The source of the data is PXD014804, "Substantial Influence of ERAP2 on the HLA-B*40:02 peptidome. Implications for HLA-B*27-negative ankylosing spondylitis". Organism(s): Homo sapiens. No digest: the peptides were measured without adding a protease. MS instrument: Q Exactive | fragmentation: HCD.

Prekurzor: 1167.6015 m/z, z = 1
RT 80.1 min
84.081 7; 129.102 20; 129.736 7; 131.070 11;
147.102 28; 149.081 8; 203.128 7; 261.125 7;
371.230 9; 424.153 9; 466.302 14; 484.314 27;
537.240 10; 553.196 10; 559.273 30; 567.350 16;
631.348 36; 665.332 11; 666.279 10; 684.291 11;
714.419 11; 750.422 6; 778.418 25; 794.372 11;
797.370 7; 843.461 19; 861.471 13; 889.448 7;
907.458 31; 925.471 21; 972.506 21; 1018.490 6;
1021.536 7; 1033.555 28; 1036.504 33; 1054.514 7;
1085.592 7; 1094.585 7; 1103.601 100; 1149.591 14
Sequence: LEKLM[+15.9949]FEEL
Probability correct: 0.99
Alternatives: -
Bond coverage: 8 of 8 | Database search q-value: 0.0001 | Taxon: Homo sapiens | Observed mass: 1166.594 Da | Residues whose order the peaks leave open: none
Labelled peaks: 1103.601 -> precursor-CH4SO | 631.348 -> b5 | 1036.504 -> b8 | 907.458 -> b7 | 484.314 -> b4 | 778.418 -> b6 | 925.471 -> y7 | 972.506 -> b8-CH4SO | 843.461 -> b7-CH4SO | 567.350 -> b5-CH4SO | 466.302 -> b4-H2O | 1149.591 -> precursor-H2O | 861.471 -> y7-CH4SO | 684.291 -> y5 | 714.419 -> b6-CH4SO | 537.240 -> LM[+15.9949]FE internal | 553.196 -> M[+15.9949]FEE internal | 666.279 -> y5-H2O | 424.153 -> M[+15.9949]FE internal | 371.230 -> b3 | 1054.514 -> y8 | 84.081 -> Imm-K-NH3 | 797.370 -> y6 | 889.448 -> b7-H2O | 750.422 -> a6 | 1018.490 -> b8-H2O